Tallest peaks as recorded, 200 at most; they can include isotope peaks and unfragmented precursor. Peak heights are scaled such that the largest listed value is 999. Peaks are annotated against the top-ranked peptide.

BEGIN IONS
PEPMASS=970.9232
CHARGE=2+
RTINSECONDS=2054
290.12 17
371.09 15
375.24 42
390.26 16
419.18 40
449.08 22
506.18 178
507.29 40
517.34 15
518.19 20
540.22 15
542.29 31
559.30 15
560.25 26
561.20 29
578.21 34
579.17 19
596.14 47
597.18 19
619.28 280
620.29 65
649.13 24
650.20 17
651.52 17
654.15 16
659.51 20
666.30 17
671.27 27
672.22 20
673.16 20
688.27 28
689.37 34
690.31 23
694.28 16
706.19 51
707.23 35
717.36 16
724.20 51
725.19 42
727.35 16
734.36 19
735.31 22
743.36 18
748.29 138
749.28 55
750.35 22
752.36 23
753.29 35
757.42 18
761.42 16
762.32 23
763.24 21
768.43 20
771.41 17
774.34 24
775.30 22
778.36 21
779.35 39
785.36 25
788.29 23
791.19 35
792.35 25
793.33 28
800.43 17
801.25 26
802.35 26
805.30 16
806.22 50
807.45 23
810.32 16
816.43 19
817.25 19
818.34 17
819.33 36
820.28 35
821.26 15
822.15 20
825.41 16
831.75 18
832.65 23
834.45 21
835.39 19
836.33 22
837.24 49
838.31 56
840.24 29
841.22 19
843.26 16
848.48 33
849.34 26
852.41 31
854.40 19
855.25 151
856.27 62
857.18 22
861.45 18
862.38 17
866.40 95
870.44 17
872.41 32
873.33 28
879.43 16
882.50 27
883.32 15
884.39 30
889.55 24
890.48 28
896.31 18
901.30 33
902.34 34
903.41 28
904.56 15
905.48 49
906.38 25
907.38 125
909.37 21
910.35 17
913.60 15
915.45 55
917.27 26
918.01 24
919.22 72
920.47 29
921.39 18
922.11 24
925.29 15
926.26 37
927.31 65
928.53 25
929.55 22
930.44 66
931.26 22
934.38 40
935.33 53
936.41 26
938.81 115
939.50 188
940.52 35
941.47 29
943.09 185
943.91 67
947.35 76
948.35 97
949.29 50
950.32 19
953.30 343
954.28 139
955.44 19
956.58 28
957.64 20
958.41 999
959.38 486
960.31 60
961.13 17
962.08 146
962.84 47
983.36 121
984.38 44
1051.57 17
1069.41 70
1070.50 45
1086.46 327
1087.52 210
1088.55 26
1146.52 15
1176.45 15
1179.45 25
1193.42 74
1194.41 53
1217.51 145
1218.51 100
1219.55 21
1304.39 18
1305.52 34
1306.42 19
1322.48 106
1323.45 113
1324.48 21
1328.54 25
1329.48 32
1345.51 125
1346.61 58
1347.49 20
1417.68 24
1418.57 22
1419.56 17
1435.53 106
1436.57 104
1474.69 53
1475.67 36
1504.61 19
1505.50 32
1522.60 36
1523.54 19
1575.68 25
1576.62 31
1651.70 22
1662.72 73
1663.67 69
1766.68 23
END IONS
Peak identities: [(419.18, "y3"), (506.18, "y4"), (619.28, "y5"), (748.29, "y6"), (958.41, "y8"), (1086.46, "y9"), (1217.51, "y10"), (1345.51, "y11"), (1474.69, "y12"), (1575.68, "y13"), (1662.72, "y14"), (596.14, "b5"), (724.20, "b6"), (855.25, "b7"), (983.36, "b8"), (1193.42, "b10"), (1322.48, "b11"), (1435.53, "b12"), (1522.60, "b13"), (1651.70, "b14"), (1766.68, "b15"), (1328.54, "y11-NH3"), (449.08, "b4-H2O"), (578.21, "b5-H2O"), (706.19, "b6-H2O"), (837.24, "b7-H2O"), (838.31, "b7-NH3"), (1305.52, "b11-NH3"), (962.08, "parent-H2O^2"), (507.29, "y4 13C"), (597.18, "b5 13C"), (620.29, "y5 13C"), (749.28, "y6 13C"), (856.27, "b7 13C"), (959.38, "y8 13C"), (984.38, "b8 13C"), (1087.52, "y9 13C"), (1194.41, "b10 13C"), (1218.51, "y10 13C"), (1306.42, "b11-NH3 13C"), (1346.61, "y11 13C"), (1436.57, "b12 13C"), (1475.67, "y12 13C"), (1523.54, "b13 13C"), (1663.67, "y14 13C")]
ID: MM[+15.9949]STEQMQPLELSEDR
Confidence: fairly high, 85%
Other contenders: M[+15.9949]MSTEQMQPLELSEDR, very low, 10%
Modifications: oxidation on M2; Molecular formula: C77H129N21O31S3; Calculated monoisotopic mass: 1939.8325 Da; Error: -0.4 ppm; Intensity explained: 49%; Precursor neutral mass: 1939.832 Da

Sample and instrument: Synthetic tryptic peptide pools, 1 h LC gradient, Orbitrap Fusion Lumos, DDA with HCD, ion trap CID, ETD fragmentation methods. Conditions of this sample: run type: standard; material: synthetic tryptic peptide pool. Frag. method: CID. Expect fragment mass errors of up to 0.5 m/z. Material: synthetic peptides.